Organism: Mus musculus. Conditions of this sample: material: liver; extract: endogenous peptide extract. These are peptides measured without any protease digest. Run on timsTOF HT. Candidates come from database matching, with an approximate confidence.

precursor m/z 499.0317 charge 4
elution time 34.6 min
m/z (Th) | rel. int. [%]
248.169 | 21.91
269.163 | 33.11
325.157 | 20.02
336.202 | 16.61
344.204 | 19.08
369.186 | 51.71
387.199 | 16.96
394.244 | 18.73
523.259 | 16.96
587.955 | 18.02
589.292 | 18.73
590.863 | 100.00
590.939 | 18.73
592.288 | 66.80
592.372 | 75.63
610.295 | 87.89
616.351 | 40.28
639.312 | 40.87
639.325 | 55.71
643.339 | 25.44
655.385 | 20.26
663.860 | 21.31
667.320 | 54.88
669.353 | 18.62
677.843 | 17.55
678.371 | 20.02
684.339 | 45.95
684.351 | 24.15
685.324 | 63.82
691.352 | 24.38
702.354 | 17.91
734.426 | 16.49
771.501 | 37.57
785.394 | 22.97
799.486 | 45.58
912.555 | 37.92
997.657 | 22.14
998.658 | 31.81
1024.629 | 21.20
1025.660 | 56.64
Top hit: ETRPGSGQPVRFSVLLLH (fairly confident, 90%)
Mods: none | Chemical formula: C89H145N27O25 | Mass error: +3.6 ppm | Share of listed intensity explained: 35% | Cleavages seen: 5 of 17 | Source protein: Putative protein-lysine deacylase ABHD14B (Abhd14b, Q8VCR7) | Neutral mass: 1992.098 Da | Stretches of unproven order: E1-R3, P4-G7, P9-V14, L17-H18
Peak identities: y10++ (590.863), b6-H2O+ (610.295), b7+ (685.324), b7-H2O+ (667.320), b3-H2O+ (369.186), y2+ (269.163), b13-H2O++ (691.352), y4++ (248.169), y10+++ (394.244), b3+ (387.199), b5-H2O+ (523.259)